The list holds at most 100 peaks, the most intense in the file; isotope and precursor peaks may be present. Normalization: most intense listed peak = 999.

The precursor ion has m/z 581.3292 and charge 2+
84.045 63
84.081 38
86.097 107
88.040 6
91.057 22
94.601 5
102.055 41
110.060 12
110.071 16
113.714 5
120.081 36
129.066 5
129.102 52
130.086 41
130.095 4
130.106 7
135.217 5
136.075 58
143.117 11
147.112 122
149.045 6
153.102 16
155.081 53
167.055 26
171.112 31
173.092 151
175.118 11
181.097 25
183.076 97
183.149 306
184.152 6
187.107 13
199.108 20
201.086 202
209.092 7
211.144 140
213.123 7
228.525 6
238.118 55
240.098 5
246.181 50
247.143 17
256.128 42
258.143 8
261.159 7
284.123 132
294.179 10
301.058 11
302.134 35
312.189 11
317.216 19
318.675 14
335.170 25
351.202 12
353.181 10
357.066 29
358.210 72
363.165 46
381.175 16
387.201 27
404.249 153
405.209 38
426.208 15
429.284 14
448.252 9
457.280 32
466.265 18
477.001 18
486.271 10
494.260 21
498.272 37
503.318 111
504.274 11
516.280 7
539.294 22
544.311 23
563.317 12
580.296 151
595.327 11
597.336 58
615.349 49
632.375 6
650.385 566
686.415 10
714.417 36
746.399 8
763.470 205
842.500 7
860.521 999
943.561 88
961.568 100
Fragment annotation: 147.112 y1, 246.181 y2, 317.216 y3, 404.249 y4, 503.318 y5, 650.385 y6, 763.470 y7, 860.521 y8, 961.568 y9, 201.086 b2, 302.134 b3, 129.102 y1-H2O, 130.086 y1-NH3, 632.375 y6-H2O, 943.561 y9-H2O, 183.076 b2-H2O, 284.123 b3-H2O, 381.175 b4-H2O, 494.260 b5-H2O, 102.055 a1, 173.092 a2, 143.117 int. AV-CO, 171.112 int. AV, 181.097 int. TP-H2O, 183.149 int. PI-CO, 187.107 int. VS, 199.108 int. TP, 211.144 int. PI, 247.143 int. FV, 258.143 int. VSA, 261.159 int. IF, 294.179 int. TPI-H2O, 312.189 int. TPI, 358.210 int. PIF, 405.209 int. FVSA, 457.280 int. PIFV, 544.311 int. PIFVS, 615.349 int. PIFVSA, 84.045 Imm-E-H2O, 84.081 Imm-K-NH3, 86.097 Imm-L/I, 120.081 Imm-F, 130.106 y1-H2O isotope, 184.152 int. PI-CO isotope
Peptide call: EATPIFVSAVK (almost certain, 99%)
Mods: none | Chemical formula: C54H88N12O16 | Precursor error: -0.2 ppm | Intensity explained: 81% | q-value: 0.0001

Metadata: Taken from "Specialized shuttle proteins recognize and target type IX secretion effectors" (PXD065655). Organism: Flavobacterium johnsoniae. Sample details: strain: CJ1827 (streptomycin-resistant derivative of ATCC 17061); material: cell lysate; medium: Casitone Yeast Extract (CYE); extract: anti-GFP co-immunoprecipitation after DSSO cross-linking. Peptides were produced with trypsin as the protease. Which instrument? Q Exactive Plus. The peak lists were processed by MaxQuant, which moves fragments of known charge to their 1+ m/z.